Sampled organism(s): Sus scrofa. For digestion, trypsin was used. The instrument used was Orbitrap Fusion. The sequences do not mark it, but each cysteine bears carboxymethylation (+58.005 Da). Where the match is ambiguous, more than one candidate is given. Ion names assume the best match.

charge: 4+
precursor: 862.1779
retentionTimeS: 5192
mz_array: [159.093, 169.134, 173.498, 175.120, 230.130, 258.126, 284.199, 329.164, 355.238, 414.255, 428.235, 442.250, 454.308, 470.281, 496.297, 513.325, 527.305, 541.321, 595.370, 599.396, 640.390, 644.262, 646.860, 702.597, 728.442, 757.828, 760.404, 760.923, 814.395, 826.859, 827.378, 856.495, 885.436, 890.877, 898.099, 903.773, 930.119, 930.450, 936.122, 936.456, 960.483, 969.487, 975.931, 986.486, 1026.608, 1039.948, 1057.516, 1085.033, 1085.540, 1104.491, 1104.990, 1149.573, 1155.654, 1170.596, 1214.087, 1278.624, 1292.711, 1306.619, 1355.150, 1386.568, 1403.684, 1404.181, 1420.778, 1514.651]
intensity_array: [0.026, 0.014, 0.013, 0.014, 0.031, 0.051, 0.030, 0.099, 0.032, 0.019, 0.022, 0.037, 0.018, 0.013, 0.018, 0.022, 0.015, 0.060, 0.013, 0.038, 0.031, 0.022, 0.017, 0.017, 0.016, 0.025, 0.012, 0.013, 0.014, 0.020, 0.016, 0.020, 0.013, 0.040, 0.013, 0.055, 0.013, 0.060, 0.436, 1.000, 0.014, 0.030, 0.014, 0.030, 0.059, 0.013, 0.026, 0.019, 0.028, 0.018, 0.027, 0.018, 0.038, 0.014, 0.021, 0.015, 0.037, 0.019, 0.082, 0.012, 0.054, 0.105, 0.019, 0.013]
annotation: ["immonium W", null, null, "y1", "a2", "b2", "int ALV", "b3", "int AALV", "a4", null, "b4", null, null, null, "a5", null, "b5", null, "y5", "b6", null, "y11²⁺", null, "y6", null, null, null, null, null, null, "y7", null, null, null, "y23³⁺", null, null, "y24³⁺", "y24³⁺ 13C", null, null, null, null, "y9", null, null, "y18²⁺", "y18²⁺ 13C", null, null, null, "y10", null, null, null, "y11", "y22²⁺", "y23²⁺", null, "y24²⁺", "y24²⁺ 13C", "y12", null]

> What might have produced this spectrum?
WAALVVPPGEEQSYTCHVQHEGLQEPLTLR
Reliability: almost certain

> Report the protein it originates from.
Ig-like domain-containing protein (A0A8D1X287), residues 370 to 399 (not unique: other genes encoding it, 245).

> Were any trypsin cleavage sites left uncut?
Zero missed sites.

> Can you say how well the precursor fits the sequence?
A theoretical m/z of 862.1766 puts the error at +1.5 ppm.

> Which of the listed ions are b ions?
b2, b3, b4, b5 and b6.